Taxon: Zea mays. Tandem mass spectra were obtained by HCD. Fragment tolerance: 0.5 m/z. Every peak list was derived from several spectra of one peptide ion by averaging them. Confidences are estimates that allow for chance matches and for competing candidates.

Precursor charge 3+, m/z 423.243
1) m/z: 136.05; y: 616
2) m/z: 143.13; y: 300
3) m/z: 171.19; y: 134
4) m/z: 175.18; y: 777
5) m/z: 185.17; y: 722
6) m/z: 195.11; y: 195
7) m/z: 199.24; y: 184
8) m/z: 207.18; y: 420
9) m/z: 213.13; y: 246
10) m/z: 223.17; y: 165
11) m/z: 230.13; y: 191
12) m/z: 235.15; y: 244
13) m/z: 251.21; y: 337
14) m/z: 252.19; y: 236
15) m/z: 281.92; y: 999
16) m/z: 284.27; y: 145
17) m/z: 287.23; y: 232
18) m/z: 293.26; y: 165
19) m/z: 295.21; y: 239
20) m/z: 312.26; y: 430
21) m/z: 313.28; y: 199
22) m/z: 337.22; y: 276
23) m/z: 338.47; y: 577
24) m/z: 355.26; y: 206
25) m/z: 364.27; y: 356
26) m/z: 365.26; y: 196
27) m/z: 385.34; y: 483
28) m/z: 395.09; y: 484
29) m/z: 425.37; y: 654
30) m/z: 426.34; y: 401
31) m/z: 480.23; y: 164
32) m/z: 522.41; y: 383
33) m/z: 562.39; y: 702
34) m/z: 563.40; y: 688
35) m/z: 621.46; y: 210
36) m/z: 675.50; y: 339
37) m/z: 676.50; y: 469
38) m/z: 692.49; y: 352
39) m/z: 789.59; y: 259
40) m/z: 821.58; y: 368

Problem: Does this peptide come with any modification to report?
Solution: Nope.

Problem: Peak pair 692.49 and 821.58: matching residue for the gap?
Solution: The observed gap, 129.09, agrees with the residue mass of glutamate (E), 129.04.

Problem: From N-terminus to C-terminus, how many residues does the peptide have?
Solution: The peptide is 11 residues long.

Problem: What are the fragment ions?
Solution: [(175.18, "y1 +R"), (385.34, "y3 +PI"), (522.41, "y4 +H"), (621.46, "y5 +V"), (692.49, "y6 +A"), (821.58, "y7 +E"), (213.13, "b2 +IV"), (284.27, "b3 +A"), (185.17, "a2"), (136.05, "Y immonium")]

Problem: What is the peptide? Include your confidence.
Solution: IVAYEAVHPIR - 99%

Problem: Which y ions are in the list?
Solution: y1, y3, y4, y5, y6 and y7.

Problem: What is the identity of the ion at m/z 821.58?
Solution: The ion observed at m/z 821.58 is y7. It represents the last 7 residues (EAVHPIR), charge 1+.

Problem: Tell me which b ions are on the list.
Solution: b2 and b3.